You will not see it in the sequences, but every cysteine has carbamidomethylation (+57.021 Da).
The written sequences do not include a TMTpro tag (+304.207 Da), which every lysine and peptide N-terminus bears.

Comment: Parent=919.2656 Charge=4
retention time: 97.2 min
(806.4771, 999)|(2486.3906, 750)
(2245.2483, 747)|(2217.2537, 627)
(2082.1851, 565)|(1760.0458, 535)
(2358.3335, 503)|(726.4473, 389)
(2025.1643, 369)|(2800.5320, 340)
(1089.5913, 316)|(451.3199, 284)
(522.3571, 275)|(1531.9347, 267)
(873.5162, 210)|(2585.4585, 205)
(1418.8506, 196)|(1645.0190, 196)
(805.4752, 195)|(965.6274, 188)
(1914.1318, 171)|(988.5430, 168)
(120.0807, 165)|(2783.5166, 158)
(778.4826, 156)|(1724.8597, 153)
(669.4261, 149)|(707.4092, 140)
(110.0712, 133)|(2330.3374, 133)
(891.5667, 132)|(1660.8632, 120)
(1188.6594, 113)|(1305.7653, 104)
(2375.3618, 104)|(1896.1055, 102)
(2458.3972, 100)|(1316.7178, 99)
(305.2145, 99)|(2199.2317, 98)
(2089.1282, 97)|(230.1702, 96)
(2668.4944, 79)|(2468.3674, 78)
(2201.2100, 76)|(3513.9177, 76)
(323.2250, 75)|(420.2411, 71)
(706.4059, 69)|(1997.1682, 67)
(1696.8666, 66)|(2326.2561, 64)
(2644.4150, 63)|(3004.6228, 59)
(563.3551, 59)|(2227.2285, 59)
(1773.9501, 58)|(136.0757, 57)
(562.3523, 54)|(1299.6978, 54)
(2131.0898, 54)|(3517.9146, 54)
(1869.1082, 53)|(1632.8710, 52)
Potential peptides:
* DLKPENLLIDHQGYIQVTDFGFAK (99%)
Chemical formula: C151[13C]21H268N34[15N]6O47
Calculated mass: 3673.0337 Da
Mass error: -0.1 ppm
Cleavages seen: 19 of 23
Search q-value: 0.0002
Source protein: cAMP-dependent protein kinase catalytic subunit beta (Prkacb, P68182)
Residues: 167-190
Observed mass: 3673.033 Da
Peak identities:
(806.4771, 999) n/a|(2486.3906, 750) b16
(2245.2483, 747) b14|(2217.2537, 627) a14
(2082.1851, 565) b13|(1760.0458, 535) b10
(2358.3335, 503) b15|(726.4473, 389) y4
(2025.1643, 369) b12|(2800.5320, 340) n/a
(1089.5913, 316) y7|(451.3199, 284) y1
(522.3571, 275) y2|(1531.9347, 267) b8
(873.5162, 210) y5|(2585.4585, 205) b17
(1418.8506, 196) b7|(1645.0190, 196) b9
(805.4752, 195) n/a|(965.6274, 188) b3
(1914.1318, 171) n/a|(988.5430, 168) y6
(120.0807, 165) Imm-F|(2783.5166, 158) b19-H2O
(778.4826, 156) n/a|(1724.8597, 153) n/a
(669.4261, 149) y3|(707.4092, 140) n/a
(110.0712, 133) Imm-H|(2330.3374, 133) a15
(891.5667, 132) n/a|(1660.8632, 120) n/a
(1188.6594, 113) y8|(1305.7653, 104) b6
(2375.3618, 104) n/a|(1896.1055, 102) n/a
(2458.3972, 100) a16|(1316.7178, 99) y9
(305.2145, 99) tag ion|(2199.2317, 98) n/a
(2089.1282, 97) n/a|(230.1702, 96) n/a
(2668.4944, 79) b18-H2O|(2468.3674, 78) b16-H2O
(2201.2100, 76) n/a|(3513.9177, 76) n/a
(323.2250, 75) n/a|(420.2411, 71) b1
(706.4059, 69) y10-H2O²⁺|(1997.1682, 67) a12
(1696.8666, 66) n/a|(2326.2561, 64) n/a
(2644.4150, 63) n/a|(3004.6228, 59) n/a
(563.3551, 59) n/a|(2227.2285, 59) b14-H2O
(1773.9501, 58) n/a|(136.0757, 57) Imm-Y
(562.3523, 54) n/a|(1299.6978, 54) y9-NH3
(2131.0898, 54) n/a|(3517.9146, 54) n/a
(1869.1082, 53) n/a|(1632.8710, 52) y12-NH3

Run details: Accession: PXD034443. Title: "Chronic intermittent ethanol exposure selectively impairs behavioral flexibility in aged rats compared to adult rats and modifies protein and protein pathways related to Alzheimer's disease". The sample comes from Rattus norvegicus. Recorded for this sample: material: hippocampus; time: young adult (8 weeks old at start); tmt mix: ethanol gavage and water gavage rats; fraction: 8. The proteins had been digested by trypsin. The instrument used was Q Exactive HF.